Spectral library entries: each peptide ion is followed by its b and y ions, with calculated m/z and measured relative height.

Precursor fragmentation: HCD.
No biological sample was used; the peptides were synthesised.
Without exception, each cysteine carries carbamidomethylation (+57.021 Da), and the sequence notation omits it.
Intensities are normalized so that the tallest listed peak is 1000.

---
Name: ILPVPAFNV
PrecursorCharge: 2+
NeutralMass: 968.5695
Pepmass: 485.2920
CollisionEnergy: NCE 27
data:
  118.086: 320  # y1
  227.175: 710  # b2
  232.129: 260  # y2
  324.228: 160  # b3
  379.198: 60  # y3
  423.297: 100  # b4
  547.287: 1000  # y5
  591.386: 130  # b6
  738.455: 80  # b7
  743.409: 450  # y7

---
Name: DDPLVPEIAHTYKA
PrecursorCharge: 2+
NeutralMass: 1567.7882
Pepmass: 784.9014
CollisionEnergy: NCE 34
data:
  218.150: 70  # y2
  231.061: 50  # b2
  328.114: 1000  # b3
  381.213: 30  # y3
  441.198: 600  # b4
  482.261: 40  # y4
  515.272: 60  # y9^2
  540.266: 170  # b5
  564.806: 20  # y10^2
  619.320: 140  # y5
  669.874: 20  # y12^2
  690.357: 70  # y6
  727.388: 10  # y13^2
  740.378: 20  # b13^2
  803.441: 60  # y7
  932.484: 30  # y8
  1029.536: 810  # y9
  1128.605: 70  # y10
  1241.689: 10  # y11

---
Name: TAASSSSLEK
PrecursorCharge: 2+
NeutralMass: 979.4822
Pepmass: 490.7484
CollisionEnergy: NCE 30
data:
  173.092: 690  # b2
  244.129: 100  # b3
  325.671: 10  # y6^2
  331.161: 40  # b4
  404.706: 20  # y8^2
  476.271: 40  # y4
  563.304: 110  # y5
  650.336: 190  # y6
  737.368: 430  # y7
  808.405: 1000  # y8
  879.442: 80  # y9

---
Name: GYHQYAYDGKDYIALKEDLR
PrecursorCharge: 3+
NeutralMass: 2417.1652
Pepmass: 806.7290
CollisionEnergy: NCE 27
data:
  288.203: 1000  # y2
  358.151: 333  # b3
  486.210: 200  # b4
  532.273: 133  # y4
  560.822: 67  # y9^2
  649.273: 133  # b5
  649.775: 133  # b11^2
  660.367: 200  # y5
  710.893: 200  # y12^2
  720.310: 133  # b6
  731.307: 133  # b12^2
  768.407: 133  # y13^2
  773.452: 200  # y6
  823.368: 133  # b14^2
  844.489: 333  # y7
  849.938: 133  # y14^2
  885.457: 267  # y15^2
  957.573: 133  # y8
  966.989: 467  # y16^2
  998.400: 67  # b8
  1031.018: 333  # y17^2
  1065.992: 667  # b18^2
  1120.636: 67  # y9

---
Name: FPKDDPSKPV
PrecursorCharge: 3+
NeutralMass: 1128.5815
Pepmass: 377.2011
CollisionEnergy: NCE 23
data:
  118.086: 20  # y1
  215.139: 380  # y2
  245.128: 20  # b2
  264.163: 200  # y5^2
  302.142: 330  # b5^2
  343.234: 50  # y3
  350.669: 30  # b6^2
  430.266: 90  # y4
  443.237: 80  # y8^2
  488.250: 30  # b4
  491.764: 1000  # y9^2
  527.319: 320  # y5
  603.277: 150  # b5
  642.346: 10  # y6
  757.373: 70  # y7
  787.362: 10  # b7
  885.468: 20  # y8

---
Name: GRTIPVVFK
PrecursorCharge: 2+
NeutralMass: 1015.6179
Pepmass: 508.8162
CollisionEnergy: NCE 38
data:
  147.113: 450  # y1
  214.130: 40  # b2
  263.161: 370  # b5^2
  294.181: 430  # y2
  295.189: 40  # y5^2
  312.695: 20  # b6^2
  315.178: 70  # b3
  362.229: 10  # b7^2
  393.250: 50  # y3
  428.262: 300  # b4
  525.314: 40  # b5
  589.371: 50  # y5
  624.383: 1000  # b6
  723.451: 560  # b7
  870.520: 70  # b8